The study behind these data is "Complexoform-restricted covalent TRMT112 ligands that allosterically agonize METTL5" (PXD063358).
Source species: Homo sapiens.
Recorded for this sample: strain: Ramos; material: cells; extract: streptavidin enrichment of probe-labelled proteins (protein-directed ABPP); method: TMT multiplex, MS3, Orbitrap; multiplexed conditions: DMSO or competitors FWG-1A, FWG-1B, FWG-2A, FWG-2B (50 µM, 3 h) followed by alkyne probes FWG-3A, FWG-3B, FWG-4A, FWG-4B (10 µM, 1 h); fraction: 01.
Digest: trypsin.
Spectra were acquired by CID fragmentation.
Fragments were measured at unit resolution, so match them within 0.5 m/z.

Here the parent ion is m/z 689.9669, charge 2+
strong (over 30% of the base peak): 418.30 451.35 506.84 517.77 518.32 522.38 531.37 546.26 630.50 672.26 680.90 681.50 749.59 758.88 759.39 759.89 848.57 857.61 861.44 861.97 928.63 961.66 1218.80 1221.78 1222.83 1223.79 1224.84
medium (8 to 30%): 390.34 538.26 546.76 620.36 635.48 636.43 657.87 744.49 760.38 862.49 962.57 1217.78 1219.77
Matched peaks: y1+ (451.35), y2+ (522.38), y3+ (635.48), y4+ (749.59), y5+ (848.57), y6+ (961.66), b1+ (418.30), b2+ (531.37), b3+ (630.50), b4+ (744.49), b5+ (857.61), b6+ (928.63), a1+ (390.34), precursor-H2O++ (680.90), y6+ isotope (962.57)
Candidate peptides:
1. [+304.2071]-LIVNIAK[+304.2071] | 99%
Modified residues: a TMTpro tag on the N-terminus and a TMTpro tag on K7
Elemental formula: C52[13C]14H117N11[15N]4O15
Monoisotopic mass: 1377.9205 Da
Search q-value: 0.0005
Protein match: Kinesin-like protein KIF14 (KIF14, Q15058)
Neutral mass: 1377.919 Da